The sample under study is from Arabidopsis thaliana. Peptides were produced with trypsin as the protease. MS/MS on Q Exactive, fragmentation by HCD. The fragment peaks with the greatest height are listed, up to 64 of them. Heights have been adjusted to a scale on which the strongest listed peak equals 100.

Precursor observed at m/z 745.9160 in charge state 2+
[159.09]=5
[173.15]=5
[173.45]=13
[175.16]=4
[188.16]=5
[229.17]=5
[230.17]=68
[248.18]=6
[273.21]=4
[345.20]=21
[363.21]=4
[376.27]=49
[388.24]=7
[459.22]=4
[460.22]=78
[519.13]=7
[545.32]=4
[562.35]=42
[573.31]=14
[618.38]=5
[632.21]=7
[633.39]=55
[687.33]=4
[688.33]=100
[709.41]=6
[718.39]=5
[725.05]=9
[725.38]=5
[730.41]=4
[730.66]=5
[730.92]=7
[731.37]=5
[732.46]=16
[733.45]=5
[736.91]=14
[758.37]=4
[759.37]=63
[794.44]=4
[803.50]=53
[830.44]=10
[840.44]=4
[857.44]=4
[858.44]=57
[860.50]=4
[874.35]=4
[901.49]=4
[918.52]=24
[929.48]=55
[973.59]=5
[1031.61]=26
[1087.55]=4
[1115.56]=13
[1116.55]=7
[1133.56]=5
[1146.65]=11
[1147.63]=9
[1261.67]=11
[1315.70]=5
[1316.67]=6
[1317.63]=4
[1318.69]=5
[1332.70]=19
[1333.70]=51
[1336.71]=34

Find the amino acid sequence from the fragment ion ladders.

Taking the precursor at m/z 745.9160 with its charge of 2+, we get a neutral mass of 1489.817 Da.

y series, C-terminal residue first, counted from water plus a proton (19.018):
y1 376.27: +357.25 = K(+229.16)
y2 562.35: +186.08 = W
y3 633.39: +71.04 = A
y4 732.46: +99.07 = V
y5 803.50: +71.04 = A
y6 918.52: +115.02 = D
y7 1031.61: +113.09 = L/I
Between the last y ion and the whole peptide (MH+): 459.21 = tentatively D + D, after taking off the terminal +229.16

Starting from a proton (1.007), the b series reads from the N-terminus:
b1 345.20: +344.19 = D with the terminal +229.16
b2 460.22: +115.02 = D
b3 573.31: +113.09 = L/I
b4 688.33: +115.02 = D
b5 759.37: +71.04 = A
b6 858.44: +99.07 = V
b7 929.48: +71.04 = A
b8 1115.56: +186.08 = W
Subtracting water and the last b ion from MH+: 357.25 = K(+229.16)

The matched sequence, (tmt)-DDIDAVAWK(tmt), has a theoretical mass of 1489.818 Da. The mass differences alone cannot distinguish L from I.

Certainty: 99%
Peaks accounted for: {"688.33": "b4", "460.22": "b2", "230.17": "tag ion", "759.37": "b5", "858.44": "b6", "633.39": "y3", "929.48": "b7", "803.50": "y5", "376.27": "y1", "562.35": "y2", "1031.61": "y7", "918.52": "y6", "345.20": "b1", "732.46": "y4", "736.91": "precursor-H2O++", "573.31": "b3", "1115.56": "b8", "830.44": "a6", "159.09": "Imm-W", "731.37": "a5", "840.44": "b6-H2O", "901.49": "y6-NH3", "545.32": "a3"}